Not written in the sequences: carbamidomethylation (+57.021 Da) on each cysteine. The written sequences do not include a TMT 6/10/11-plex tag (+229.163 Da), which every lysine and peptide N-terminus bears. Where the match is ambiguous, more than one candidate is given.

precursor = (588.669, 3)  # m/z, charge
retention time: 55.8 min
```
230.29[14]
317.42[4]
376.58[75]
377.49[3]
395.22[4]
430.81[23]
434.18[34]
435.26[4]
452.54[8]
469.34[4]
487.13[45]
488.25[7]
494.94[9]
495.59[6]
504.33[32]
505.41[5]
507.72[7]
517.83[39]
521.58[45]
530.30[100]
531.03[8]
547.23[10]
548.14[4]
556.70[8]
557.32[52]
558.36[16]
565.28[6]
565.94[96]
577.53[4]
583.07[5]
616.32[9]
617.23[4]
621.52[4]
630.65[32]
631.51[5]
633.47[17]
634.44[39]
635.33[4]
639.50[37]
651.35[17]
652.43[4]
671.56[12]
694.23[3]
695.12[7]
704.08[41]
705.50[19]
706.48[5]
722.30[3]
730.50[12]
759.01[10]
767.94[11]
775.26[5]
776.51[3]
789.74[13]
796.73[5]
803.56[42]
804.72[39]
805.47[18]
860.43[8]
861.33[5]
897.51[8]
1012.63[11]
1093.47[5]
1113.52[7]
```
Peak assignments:
y1+ +K: 376.58
y2+ +Q: 504.33
y4+ +II: 730.50
y5++ +D(+21.98): 434.18
y7++ +PE: 547.23
y9++ +AI: 639.50
y10++ +E: 704.08
b2+ +QE: 487.13
b4+ +AI: 671.56
b6+ +PE: 897.51
b7++ +D(+21.98): 517.83
b2-H2O+: 469.34
a3+: 530.30
b9++ or y9-H2O++: 630.65
y1+ M+1: 377.49
b2+ M+1: 488.25
y2+ M+1: 505.41
Assignment: QEAIPEDIIQK and a sodium ion in place of a proton (+21.982 Da), position not fixed by the fragments 0.90
Source protein: Insulin-degrading enzyme (Ide, Q8CGB9); Precursor neutral mass: 1762.985 Da

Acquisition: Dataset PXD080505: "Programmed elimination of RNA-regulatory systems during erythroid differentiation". The study covers Homo sapiens and Mus musculus. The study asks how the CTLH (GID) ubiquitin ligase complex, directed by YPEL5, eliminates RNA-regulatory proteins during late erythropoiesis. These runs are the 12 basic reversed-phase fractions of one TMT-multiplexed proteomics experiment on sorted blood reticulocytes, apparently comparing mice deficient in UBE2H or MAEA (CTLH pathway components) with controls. The protein sample was treated with trypsin for digestion. The peptide ions were fragmented by CID. Expect fragment mass errors of up to 0.5 m/z.